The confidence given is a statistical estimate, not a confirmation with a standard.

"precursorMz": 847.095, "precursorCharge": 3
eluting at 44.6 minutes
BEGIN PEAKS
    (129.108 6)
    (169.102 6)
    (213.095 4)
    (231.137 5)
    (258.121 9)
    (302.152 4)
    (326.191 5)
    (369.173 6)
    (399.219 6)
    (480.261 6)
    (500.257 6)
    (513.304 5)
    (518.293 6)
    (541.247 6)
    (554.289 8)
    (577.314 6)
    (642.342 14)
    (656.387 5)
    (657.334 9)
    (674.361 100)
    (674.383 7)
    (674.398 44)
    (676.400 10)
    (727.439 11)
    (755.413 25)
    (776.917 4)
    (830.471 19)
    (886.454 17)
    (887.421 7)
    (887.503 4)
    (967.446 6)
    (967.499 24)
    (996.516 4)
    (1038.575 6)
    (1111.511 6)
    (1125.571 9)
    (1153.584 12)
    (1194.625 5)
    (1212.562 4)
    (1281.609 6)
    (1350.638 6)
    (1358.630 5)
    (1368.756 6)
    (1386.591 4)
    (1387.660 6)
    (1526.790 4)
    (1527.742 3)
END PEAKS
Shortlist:
* RWAVELPDASSSSPAVPDPPGFTR	almost certain
Mods: none
Theoretical neutral mass: 2538.2503 Da
Matched intensity: 60%
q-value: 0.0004
Precursor neutral mass: 2538.263 Da
Identified fragments: 169.102 [internal PA], 258.121 [internal WA], 302.152 [internal PGF], 480.261 [y4], 500.257 [internal PPGFT], 513.304 [b4], 554.289 [b10-H2O++], 577.314 [y5], 642.342 [b5], 657.334 [y6-NH3], 674.361 [y6], 727.439 [a6], 755.413 [b6], 886.454 [y8], 967.499 [b8], 1038.575 [b9], 1125.571 [b10], 1153.584 [y11], 1194.625 [b11-H2O], 1212.562 [b11], 1281.609 [b12-H2O]

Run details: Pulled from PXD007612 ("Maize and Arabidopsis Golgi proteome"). Organisms in this study: Arabidopsis thaliana and Zea mays. Digestion: trypsin. The instrument in this experiment was TripleTOF 5600.